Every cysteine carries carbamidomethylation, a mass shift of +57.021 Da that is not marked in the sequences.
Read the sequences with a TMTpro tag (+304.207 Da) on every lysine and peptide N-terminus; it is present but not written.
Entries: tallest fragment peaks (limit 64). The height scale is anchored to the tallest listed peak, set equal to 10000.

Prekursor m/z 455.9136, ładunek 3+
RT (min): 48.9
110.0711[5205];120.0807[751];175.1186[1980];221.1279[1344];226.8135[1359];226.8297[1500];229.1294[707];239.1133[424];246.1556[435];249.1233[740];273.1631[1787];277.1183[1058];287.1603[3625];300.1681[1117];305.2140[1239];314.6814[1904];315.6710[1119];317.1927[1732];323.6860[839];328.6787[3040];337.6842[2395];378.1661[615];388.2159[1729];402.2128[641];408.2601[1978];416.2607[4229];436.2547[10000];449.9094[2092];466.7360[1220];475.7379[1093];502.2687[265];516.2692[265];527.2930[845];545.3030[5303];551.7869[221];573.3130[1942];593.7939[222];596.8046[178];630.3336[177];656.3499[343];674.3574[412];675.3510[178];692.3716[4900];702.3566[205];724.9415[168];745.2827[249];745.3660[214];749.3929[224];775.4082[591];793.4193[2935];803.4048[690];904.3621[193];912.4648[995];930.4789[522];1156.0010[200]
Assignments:
y1+: 175.1186
y2+: 246.1556
y3+: 317.1927
y4+: 416.2607
y5+: 545.3030
y6+: 692.3716
y7+: 793.4193
y8+: 930.4789
b1+: 436.2547
b2+: 573.3130
b2++: 287.1603
b3+: 674.3574
b3++: 337.6842
b5++: 475.7379
y2-NH3+: 229.1294
y3-NH3+: 300.1681
y5-H2O+: 527.2930
y6-NH3+: 675.3510
y7-H2O+: 775.4082
y8-H2O+: 912.4648
b3-H2O+: 656.3499
b3-H2O++: 328.6787
b4-H2O++: 402.2128
b5-H2O++: 466.7360
b6-H2O++: 516.2692
b7-H2O++: 551.7869
a1+: 408.2601
p-H2O+++: 449.9094
int TF-CO: 221.1279
int HT: 239.1133
int TF: 249.1233
int FE: 277.1183
int TFE: 378.1661
immonium H: 110.0711
immonium F: 120.0807
intact tag: 305.2140
Sequences that fit:
  MHTFEVAAR [0.99]
Chemical formula: C54[13C]7H97N15[15N]2O16S; Monoisotopic mass: 1364.7195 Da; Intensity explained: 84%; Backbone bonds with an ion: 8 of 8; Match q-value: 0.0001; Precursor neutral mass: 1364.719 Da; Stretches of unproven order: none

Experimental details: The proteins had been digested by trypsin. Which instrument? Orbitrap Fusion Lumos.